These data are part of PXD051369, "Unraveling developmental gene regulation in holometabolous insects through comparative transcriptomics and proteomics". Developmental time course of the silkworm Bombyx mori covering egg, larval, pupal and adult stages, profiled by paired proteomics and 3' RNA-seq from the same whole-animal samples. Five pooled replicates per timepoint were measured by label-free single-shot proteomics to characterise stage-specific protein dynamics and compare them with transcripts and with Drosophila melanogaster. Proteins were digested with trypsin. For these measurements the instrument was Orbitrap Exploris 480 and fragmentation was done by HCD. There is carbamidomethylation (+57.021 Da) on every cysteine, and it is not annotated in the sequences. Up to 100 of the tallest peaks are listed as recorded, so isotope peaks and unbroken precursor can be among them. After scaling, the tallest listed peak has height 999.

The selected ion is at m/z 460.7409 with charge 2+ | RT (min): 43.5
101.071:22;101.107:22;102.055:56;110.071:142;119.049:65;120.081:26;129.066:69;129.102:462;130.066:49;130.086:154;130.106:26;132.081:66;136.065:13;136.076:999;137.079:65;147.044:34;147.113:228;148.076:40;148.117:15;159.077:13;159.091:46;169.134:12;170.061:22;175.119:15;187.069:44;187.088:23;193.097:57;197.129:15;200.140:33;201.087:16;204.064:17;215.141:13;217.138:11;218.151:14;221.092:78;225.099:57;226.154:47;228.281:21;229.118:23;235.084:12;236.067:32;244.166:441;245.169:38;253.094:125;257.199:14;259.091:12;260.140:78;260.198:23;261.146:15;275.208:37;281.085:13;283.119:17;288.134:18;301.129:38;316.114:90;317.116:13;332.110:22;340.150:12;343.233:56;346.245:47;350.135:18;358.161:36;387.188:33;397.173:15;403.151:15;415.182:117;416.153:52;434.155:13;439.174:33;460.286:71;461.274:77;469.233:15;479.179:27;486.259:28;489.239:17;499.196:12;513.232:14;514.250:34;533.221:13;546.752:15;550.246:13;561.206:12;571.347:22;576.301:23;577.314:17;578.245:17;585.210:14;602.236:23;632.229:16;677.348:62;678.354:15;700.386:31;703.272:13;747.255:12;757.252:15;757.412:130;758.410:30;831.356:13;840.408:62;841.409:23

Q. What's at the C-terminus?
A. The residue is lysine (K).

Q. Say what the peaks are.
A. 147.113 y1 +K | 244.166 y2 +P | 343.233 y3 +V | 571.347 y5 +EV | 700.386 y6 +E | 757.412 y7 +G | 221.092 b2 +YG | 350.135 b3 +E | 479.179 b4 +E | 578.245 b5 +V | 129.102 y1-H2O | 130.086 y1-NH3 | 226.154 y2-H2O | 193.097 a2 | 169.134 internal VP-CO | 197.129 internal VP | 229.118 internal EV | 259.091 internal EE | 316.114 internal GEE | 340.150 internal EEV-H2O | 358.161 internal EEV | 415.182 internal GEEV | 101.107 imm. K | 102.055 imm. E | 136.076 imm. Y | 130.106 y1-H2O isotope | 137.079 imm. Y isotope | 148.117 y1 isotope | 245.169 y2 isotope | 317.116 internal GEE isotope | 758.410 y7 isotope

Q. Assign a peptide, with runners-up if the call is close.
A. YGEEVVPK 99%

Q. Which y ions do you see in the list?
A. y1, y2, y3, y5, y6 and y7.

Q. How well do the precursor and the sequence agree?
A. The error is +2.3 ppm relative to the theoretical m/z of 460.7398.

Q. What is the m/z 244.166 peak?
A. You are looking at y2 at m/z 244.166, which corresponds to the last 2 residues (PK), charge 1+.

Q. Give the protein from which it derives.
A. Angiotensin-converting enzyme (B9X255), residues 253 to 260.